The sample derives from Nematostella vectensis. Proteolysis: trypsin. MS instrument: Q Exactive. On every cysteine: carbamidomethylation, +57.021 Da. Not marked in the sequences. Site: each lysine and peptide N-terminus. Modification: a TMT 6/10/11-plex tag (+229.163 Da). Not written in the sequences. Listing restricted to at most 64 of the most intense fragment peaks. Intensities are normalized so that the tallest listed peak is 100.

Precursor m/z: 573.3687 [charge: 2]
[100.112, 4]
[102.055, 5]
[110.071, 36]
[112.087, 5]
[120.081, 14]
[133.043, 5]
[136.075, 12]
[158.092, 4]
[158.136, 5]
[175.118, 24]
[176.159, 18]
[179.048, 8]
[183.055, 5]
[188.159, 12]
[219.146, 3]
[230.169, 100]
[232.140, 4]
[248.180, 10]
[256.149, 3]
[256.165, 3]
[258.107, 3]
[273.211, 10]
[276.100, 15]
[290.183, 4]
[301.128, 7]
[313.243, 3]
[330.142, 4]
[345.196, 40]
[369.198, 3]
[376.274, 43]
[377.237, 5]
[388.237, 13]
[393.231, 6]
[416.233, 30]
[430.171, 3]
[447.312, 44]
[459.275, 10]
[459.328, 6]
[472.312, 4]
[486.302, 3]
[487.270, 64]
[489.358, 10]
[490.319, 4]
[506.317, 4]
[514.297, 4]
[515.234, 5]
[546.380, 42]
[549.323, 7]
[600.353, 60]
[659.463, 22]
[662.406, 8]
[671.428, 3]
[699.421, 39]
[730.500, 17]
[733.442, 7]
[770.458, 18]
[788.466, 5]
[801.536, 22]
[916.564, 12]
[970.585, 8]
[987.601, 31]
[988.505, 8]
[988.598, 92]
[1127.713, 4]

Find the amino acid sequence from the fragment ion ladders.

Precursor neutral mass is 1144.723 Da (m/z 573.3687, charge state 2+).

From the C-terminus, the y series, with water plus one proton (19.018) as its origin:
y1 376.274: +357.256 = K(+229.16)
y2 447.312: +71.038 = A
y3 546.380: +99.068 = V
y4 659.463: +113.083 = L/I
y5 730.500: +71.037 = A
y6 801.536: +71.036 = A
From: last y ion; to: whole peptide (MH+); difference: 344.19 = D with the terminal +229.16

b series | from N-terminus | start H+ (1.007):
b1 345.196: +344.189 = D with the terminal +229.16
b2 416.233: +71.037 = A
b3 487.270: +71.037 = A
b4 600.353: +113.083 = L/I
b5 699.421: +99.068 = V
b6 770.458: +71.037 = A
From the last b ion up to MH+ less water: 357.26 = K(+229.16)

The match is DAAIVAK (calculated mass 1144.722 Da). The ladders do not distinguish L from I.

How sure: 99%
Marked peaks: 230.169 (whole tag) | 487.270 (b3) | 600.353 (b4) | 447.312 (y2) | 376.274 (y1) | 546.380 (y3) | 345.196 (b1) | 699.421 (b5) | 416.233 (b2) | 801.536 (y6) | 659.463 (y4) | 770.458 (b6) | 730.500 (y5) | 388.237 (a2) | 459.275 (a3) | 256.165 (internal AAI) | 671.428 (a5)